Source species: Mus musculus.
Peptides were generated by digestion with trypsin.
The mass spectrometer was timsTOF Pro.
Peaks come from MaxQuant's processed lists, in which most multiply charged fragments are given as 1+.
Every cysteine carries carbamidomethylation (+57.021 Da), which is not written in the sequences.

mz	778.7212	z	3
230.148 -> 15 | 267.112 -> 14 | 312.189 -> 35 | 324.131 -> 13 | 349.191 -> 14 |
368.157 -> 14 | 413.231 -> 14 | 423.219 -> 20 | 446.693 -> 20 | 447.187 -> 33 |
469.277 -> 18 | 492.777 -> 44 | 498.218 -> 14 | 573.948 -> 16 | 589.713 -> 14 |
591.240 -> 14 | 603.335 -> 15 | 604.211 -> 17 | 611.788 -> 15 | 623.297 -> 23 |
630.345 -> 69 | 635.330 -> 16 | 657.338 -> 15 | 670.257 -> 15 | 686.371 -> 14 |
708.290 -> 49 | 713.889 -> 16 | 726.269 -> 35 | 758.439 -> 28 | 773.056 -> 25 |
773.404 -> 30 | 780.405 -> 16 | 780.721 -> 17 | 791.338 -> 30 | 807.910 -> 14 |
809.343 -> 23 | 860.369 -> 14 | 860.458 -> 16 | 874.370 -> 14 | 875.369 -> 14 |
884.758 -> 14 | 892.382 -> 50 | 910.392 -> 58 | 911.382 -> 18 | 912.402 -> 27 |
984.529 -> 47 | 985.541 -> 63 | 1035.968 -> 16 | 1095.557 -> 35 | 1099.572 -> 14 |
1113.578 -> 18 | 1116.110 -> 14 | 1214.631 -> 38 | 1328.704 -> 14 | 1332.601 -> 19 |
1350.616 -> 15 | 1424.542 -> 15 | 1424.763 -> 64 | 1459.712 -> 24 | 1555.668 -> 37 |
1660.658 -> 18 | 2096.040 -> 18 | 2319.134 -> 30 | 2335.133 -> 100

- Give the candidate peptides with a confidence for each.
  HTEPNETTPLTEPEKGPVETK
Chance of being right: 0.99
Close rivals: n/a

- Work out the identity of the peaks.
  y2-H2O+ at 230.15; internal TPL at 312.19; b3+ at 368.16; b8-H2O++ at 446.69; b8-NH3++ at 447.19; y9++ at 492.78; y6+ at 630.35; b6+ at 708.29; y7+ at 758.44; b7-H2O+ at 791.34; b7+ at 809.34; b8-H2O+ at 892.38; b8+ at 910.39; y9+ at 984.53; y10+ at 1113.58; y11+ at 1214.63; b12-H2O+ at 1332.60; b12+ at 1350.62; y13+ at 1424.76; y19+ at 2096.04

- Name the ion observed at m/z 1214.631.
  What appears at m/z 1214.631 is y11+, namely the last 11 residues (TEPEKGPVETK), charge 1+.

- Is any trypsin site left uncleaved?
  1: after K15.

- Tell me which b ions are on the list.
  b3, b6, b7, b8 and b12.

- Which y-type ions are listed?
  y6, y7, y9, y10, y11, y13 and y19.